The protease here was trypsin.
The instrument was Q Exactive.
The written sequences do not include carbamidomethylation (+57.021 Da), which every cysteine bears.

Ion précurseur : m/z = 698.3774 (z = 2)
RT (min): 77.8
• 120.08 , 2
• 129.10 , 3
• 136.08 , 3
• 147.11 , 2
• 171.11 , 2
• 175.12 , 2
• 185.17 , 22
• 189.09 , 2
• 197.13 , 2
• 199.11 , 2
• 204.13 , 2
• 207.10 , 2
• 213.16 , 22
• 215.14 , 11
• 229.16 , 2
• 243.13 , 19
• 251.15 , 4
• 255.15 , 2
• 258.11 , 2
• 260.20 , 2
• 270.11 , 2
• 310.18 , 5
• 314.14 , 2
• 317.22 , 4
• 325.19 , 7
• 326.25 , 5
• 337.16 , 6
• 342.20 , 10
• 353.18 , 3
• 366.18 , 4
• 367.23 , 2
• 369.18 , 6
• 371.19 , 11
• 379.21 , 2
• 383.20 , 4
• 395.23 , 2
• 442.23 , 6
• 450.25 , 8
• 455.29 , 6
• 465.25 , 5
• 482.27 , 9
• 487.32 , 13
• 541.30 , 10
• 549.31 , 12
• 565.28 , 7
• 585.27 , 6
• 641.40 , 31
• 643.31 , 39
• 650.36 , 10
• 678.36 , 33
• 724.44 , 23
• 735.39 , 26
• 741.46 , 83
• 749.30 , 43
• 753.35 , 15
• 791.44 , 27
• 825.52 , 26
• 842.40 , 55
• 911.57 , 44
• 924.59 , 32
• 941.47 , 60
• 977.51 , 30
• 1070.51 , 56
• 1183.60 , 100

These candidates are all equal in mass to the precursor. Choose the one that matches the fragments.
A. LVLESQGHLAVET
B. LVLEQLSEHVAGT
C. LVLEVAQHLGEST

C. Matches (b and y ions) = 6 for A, 6 for B and 9 for C.

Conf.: 0.99
Fragment ions: a(2) = 185.17, y(2)-H2O = 189.09, y(2) = 207.10, b(2) = 213.16, b(3) = 326.25, internal AQH = 337.16, internal VLE = 342.20, internal QHL = 379.21, internal AQHL = 450.25, b(4) = 455.29, y(6) = 643.31, y(8) = 842.40, y(9) = 941.47, y(10) = 1070.51, y(11) = 1183.60